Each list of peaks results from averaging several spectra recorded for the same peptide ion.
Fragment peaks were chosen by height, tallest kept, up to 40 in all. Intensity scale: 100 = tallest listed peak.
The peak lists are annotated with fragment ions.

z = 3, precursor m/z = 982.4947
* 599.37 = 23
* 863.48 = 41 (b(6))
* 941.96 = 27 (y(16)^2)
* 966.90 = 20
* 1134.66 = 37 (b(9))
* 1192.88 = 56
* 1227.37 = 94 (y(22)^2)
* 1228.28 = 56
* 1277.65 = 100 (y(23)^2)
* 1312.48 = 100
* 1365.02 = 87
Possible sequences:
#1 (itraq8)-STAAEVEAAAQQFNGYEFEGRPLR (60%)

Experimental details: Sample from Arabidopsis thaliana. The technique used to fragment the peptides was CID. Fragment m/z values are accurate only to about 0.5.